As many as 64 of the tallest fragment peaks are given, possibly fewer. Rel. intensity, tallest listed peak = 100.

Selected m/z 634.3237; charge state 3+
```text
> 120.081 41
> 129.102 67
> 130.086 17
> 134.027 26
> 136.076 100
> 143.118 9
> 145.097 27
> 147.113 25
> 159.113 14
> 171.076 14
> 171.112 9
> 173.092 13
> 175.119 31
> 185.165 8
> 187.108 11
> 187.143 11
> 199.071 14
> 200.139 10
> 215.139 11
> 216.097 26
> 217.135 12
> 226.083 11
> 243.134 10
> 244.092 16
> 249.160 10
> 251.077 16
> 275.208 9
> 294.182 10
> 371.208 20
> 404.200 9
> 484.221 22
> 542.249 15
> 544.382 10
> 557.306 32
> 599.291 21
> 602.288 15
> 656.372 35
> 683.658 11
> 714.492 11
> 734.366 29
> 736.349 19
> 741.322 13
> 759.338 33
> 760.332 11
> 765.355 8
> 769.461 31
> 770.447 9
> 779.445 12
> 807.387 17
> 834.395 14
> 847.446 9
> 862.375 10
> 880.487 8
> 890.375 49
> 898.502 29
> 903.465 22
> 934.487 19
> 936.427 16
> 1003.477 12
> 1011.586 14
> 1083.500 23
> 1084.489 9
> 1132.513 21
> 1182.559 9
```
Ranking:
#1 GNRDAGSTMLELVSVHSK (0.90)
PTMs: none
Calculated monoisotopic mass: 1899.9473 Da
Error: +1.1 ppm
Share of listed intensity explained: 37%
Bonds covered: 8 of 17
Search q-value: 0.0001
Taxon: Dicentrarchus labrax
Observed mass: 1899.949 Da
Fragment assignments: 147.113 = y1, 371.208 = y3, 557.306 = y5, 656.372 = y6, 769.461 = y7, 898.502 = y8, 1011.586 = y9, 759.338 = b8, 890.375 = b9, 1003.477 = b10, 1132.513 = b11, 129.102 = y1-H2O, 130.086 = y1-NH3, 880.487 = y8-H2O, 741.322 = b8-H2O, 216.097 = internal AGS, 244.092 = internal DAG

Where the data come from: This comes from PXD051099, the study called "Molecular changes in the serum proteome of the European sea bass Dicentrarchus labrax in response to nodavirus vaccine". Sample organism: Dicentrarchus labrax. The study characterises the serum proteome of European sea bass by shotgun proteomics and compares serum from fish vaccinated against red-spotted grouper nervous necrosis nodavirus (RGNNV) with serum from unvaccinated fish. Sample conditions: material: blood serum. enzyme=trypsin. Instrument | Orbitrap Exploris 480.